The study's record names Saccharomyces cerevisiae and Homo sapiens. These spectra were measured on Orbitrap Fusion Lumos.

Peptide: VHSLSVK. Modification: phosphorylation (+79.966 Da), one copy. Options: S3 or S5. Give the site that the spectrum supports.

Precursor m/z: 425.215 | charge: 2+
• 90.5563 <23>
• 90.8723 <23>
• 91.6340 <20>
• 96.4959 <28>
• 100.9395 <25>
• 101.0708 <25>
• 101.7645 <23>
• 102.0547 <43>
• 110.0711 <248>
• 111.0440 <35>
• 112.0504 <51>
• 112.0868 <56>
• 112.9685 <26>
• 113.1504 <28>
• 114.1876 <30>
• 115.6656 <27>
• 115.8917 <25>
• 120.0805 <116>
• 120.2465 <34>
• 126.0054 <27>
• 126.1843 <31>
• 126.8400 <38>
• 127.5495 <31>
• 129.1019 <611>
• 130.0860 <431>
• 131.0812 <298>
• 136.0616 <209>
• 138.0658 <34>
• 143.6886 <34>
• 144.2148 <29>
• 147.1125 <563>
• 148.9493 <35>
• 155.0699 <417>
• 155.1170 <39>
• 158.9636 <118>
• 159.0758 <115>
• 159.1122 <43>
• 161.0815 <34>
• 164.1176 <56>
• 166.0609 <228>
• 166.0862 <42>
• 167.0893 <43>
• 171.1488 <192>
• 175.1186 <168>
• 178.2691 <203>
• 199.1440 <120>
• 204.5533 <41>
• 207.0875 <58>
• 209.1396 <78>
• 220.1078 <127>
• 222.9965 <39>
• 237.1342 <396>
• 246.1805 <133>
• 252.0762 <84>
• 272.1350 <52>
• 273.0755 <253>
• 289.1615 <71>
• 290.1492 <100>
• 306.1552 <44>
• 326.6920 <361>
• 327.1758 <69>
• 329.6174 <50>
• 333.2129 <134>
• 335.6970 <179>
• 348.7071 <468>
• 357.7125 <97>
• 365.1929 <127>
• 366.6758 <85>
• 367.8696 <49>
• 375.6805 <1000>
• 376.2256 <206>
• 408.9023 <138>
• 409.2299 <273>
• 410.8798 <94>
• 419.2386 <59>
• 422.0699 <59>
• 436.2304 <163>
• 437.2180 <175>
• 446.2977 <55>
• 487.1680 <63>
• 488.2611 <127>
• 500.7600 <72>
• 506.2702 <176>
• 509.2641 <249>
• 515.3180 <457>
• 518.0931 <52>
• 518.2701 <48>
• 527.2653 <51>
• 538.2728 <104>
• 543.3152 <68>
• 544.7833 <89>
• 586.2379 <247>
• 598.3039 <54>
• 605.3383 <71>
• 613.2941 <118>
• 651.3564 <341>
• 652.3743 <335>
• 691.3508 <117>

The site is S3: VHS(ph)LSVK. y3+ at 333.2129 and y4+ at 446.2977 can be matched with the modification on S3, but not with it on S5.

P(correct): 0.99
Assignments:
110.0711 → imm H
129.1019 → y1-H2O+
130.0860 → y1-NH3+
147.1125 → y1+
209.1396 → a2+
237.1342 → b2+
246.1805 → y2+
306.1552 → b3-H3PO4+
326.6920 → y6-H3PO4++
333.2129 → y3+
366.6758 → y6-H2O++
375.6805 → y6++
376.2256 → precursor-H3PO4++
419.2386 → b4-H3PO4+
446.2977 → y4+
506.2702 → b5-H3PO4+
515.3180 → y5-H3PO4+
586.2379 → b5-H2O+
605.3383 → b6-H3PO4+
613.2941 → y5+
652.3743 → y6-H3PO4+